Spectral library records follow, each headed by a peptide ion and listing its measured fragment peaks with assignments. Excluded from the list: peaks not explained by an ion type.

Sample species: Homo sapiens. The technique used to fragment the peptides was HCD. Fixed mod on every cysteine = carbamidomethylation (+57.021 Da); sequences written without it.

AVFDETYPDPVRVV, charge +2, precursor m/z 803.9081
m/z=102.055 I=11 assignment=Imm-E
m/z=120.081 I=62 assignment=Imm-F
m/z=136.076 I=19 assignment=Imm-Y
m/z=143.118 I=42 assignment=a2
m/z=171.112 I=31 assignment=b2
m/z=185.092 I=7 assignment=PD-CO internal
m/z=213.087 I=8 assignment=PD internal
m/z=231.098 I=3 assignment=ET internal
m/z=235.107 I=5 assignment=FD-CO internal
m/z=245.077 I=5 assignment=DE internal
m/z=263.102 I=18 assignment=FD internal
m/z=318.182 I=7 assignment=b3
m/z=373.255 I=11 assignment=y3
m/z=392.145 I=10 assignment=FDE internal
m/z=433.209 I=3 assignment=b4
m/z=493.194 I=6 assignment=FDET internal
m/z=565.305 I=6 assignment=PDPVR internal
m/z=569.376 I=100 assignment=y5
m/z=645.289 I=4 assignment=b6-H2O
m/z=664.377 I=3 assignment=PDPVRV internal
m/z=684.401 I=4 assignment=y6
m/z=781.456 I=85 assignment=y7
m/z=944.521 I=22 assignment=y8
m/z=1045.565 I=23 assignment=y9
m/z=1174.609 I=11 assignment=y10
m/z=1289.634 I=11 assignment=y11
m/z=1436.692 I=8 assignment=y12
Estimated probability: 99%

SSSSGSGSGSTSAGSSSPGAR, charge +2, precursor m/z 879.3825
m/z=145.061 I=7 assignment=SG internal
m/z=175.119 I=7 assignment=y1
m/z=244.093 I=12 assignment=b3-H2O
m/z=319.121 I=6 assignment=SSSG internal
m/z=400.231 I=96 assignment=y4
m/z=487.262 I=29 assignment=y5
m/z=574.293 I=29 assignment=y6
m/z=661.324 I=24 assignment=y7
m/z=705.316 I=13 assignment=y17++
m/z=718.348 I=100 assignment=y8
m/z=783.338 I=8 assignment=y19-H2O++
m/z=789.390 I=48 assignment=y9
m/z=870.368 I=22 assignment=precursor-H2O++
m/z=876.415 I=66 assignment=y10
m/z=977.457 I=39 assignment=y11
m/z=1064.485 I=30 assignment=y12
m/z=1121.512 I=69 assignment=y13
m/z=1208.544 I=30 assignment=y14
m/z=1265.580 I=49 assignment=y15
m/z=1352.591 I=13 assignment=y16
m/z=1409.616 I=10 assignment=y17
Estimated probability: 99%

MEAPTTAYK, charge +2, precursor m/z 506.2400
m/z=129.103 I=24 assignment=y1-H2O
m/z=130.086 I=4 assignment=y1-NH3
m/z=136.076 I=10 assignment=Imm-Y
m/z=147.113 I=10 assignment=y1
m/z=171.113 I=4 assignment=PT-CO internal
m/z=199.108 I=7 assignment=PT internal
m/z=233.096 I=91 assignment=a2
m/z=243.079 I=6 assignment=b2-H2O
m/z=261.091 I=100 assignment=b2
m/z=310.177 I=20 assignment=y2
m/z=332.127 I=23 assignment=b3
m/z=340.685 I=19 assignment=y6++
m/z=371.192 I=17 assignment=APTT internal
m/z=381.213 I=20 assignment=y3
m/z=482.263 I=23 assignment=y4
m/z=534.255 I=9 assignment=PTTAY internal
m/z=583.312 I=19 assignment=y5
m/z=662.354 I=7 assignment=y6-H2O
m/z=680.362 I=81 assignment=y6
m/z=733.387 I=9 assignment=y7-H2O
m/z=751.399 I=88 assignment=y7
m/z=862.434 I=14 assignment=y8-H2O
m/z=880.439 I=23 assignment=y8
Estimated probability: 90%

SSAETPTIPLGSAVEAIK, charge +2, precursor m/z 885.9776
m/z=129.102 I=4 assignment=y1-H2O
m/z=147.113 I=6 assignment=y1
m/z=157.061 I=10 assignment=b2-H2O
m/z=159.076 I=4 assignment=SA internal
m/z=171.113 I=4 assignment=LG internal
m/z=173.091 I=3 assignment=AE-CO internal
m/z=175.071 I=3 assignment=b2
m/z=181.097 I=19 assignment=TP-H2O internal
m/z=199.108 I=15 assignment=TP internal
m/z=201.087 I=17 assignment=AE internal
m/z=213.088 I=11 assignment=ET-H2O internal
m/z=228.098 I=30 assignment=b3-H2O
m/z=231.096 I=6 assignment=ET internal
m/z=246.108 I=13 assignment=b3
m/z=260.198 I=4 assignment=y2
m/z=282.144 I=3 assignment=TPT-H2O internal
m/z=284.124 I=4 assignment=AET-H2O internal
m/z=294.181 I=15 assignment=PTI-H2O internal
m/z=300.155 I=4 assignment=TPT internal
m/z=302.134 I=14 assignment=AET internal
m/z=312.191 I=4 assignment=PTI internal
m/z=347.156 I=4 assignment=a4
m/z=357.141 I=3 assignment=b4-H2O
m/z=375.152 I=10 assignment=b4
m/z=426.233 I=3 assignment=PLGSA internal
m/z=458.186 I=14 assignment=b5-H2O
m/z=460.278 I=9 assignment=y4
m/z=476.197 I=13 assignment=b5
m/z=525.302 I=8 assignment=PLGSAV internal
m/z=559.350 I=4 assignment=y5
m/z=630.388 I=3 assignment=y6
m/z=656.290 I=3 assignment=b7-H2O
m/z=769.372 I=7 assignment=b8-H2O
m/z=774.436 I=10 assignment=y8
m/z=787.382 I=3 assignment=b8
m/z=984.571 I=100 assignment=y10
m/z=1097.659 I=4 assignment=y11
m/z=1295.758 I=39 assignment=y13
m/z=1396.786 I=3 assignment=y14
Estimated probability: 99%